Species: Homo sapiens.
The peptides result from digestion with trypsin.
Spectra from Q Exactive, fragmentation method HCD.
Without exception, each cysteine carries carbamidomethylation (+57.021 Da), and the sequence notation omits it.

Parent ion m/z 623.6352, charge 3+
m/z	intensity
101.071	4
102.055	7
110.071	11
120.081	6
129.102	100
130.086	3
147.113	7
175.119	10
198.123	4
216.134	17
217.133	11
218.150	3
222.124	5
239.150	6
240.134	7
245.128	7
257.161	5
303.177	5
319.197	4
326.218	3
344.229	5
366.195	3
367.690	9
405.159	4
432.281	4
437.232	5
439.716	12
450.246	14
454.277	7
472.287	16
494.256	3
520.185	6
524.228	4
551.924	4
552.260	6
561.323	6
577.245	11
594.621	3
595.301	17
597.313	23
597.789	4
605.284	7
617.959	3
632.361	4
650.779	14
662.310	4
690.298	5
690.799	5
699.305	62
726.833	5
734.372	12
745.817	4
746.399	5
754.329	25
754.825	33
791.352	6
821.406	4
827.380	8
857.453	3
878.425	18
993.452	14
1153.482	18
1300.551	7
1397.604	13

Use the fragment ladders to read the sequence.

Precursor m/z = 623.6352, charge = 3+, neutral mass = 1867.884 Da.

The y series goes from the C-terminus, and its starting value is water plus a proton (19.018):
y1 175.119: +156.101 = R
y2 303.177: +128.058 = Q
y3 450.246: +147.069 = F
y4 597.313: +147.067 = F
y5 734.372: +137.059 = H
y6 821.406: +87.034 = S
y7 878.425: +57.019 = G
y8 993.452: +115.027 = D
y9 1153.482: +160.030 = C(+57.02)
y10 1300.551: +147.069 = F
y11 1397.604: +97.053 = P
Last y ion to whole peptide (MH+): 471.29 = a gap, left open

b series, N-terminal end first, starting from the mass of a proton (1.007):
b2 216.134: +215.127 = a gap that could be K + S
b3 344.229: +128.095 = K
b4 472.287: +128.058 = Q

So far the sequence reads [215.127 Da]KQPFCDGSHFFQR, with masses in place of the unread parts.

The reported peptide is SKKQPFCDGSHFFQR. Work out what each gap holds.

SK weighs 215.127, for the gap of 215.127.
Whole peptide: calculated 1867.879 Da, measured 1867.884.

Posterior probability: 99%
Interpreted peaks: {"175.119": "y1", "303.177": "y2", "450.246": "y3", "597.313": "y4", "734.372": "y5", "367.690": "y5²⁺", "821.406": "y6", "878.425": "y7", "439.716": "y7²⁺", "993.452": "y8", "1153.482": "y9", "577.245": "y9²⁺", "1300.551": "y10", "650.779": "y10²⁺", "1397.604": "y11", "699.305": "y11²⁺", "827.380": "y13²⁺", "551.924": "y13³⁺", "594.621": "y14³⁺", "216.134": "b2", "344.229": "b3", "472.287": "b4", "690.298": "y11-H2O²⁺", "690.799": "y11-NH3²⁺", "754.329": "y12-H2O²⁺", "754.825": "y12-NH3²⁺", "198.123": "b2-H2O", "326.218": "b3-H2O", "454.277": "b4-H2O", "617.959": "parent-NH3³⁺", "217.133": "PF-CO internal", "245.128": "PF internal", "257.161": "KQ internal", "405.159": "PFC internal", "520.185": "PFCD internal", "101.071": "imm(Q)", "110.071": "imm(H)", "120.081": "imm(F)", "552.260": "y13³⁺ iso1"}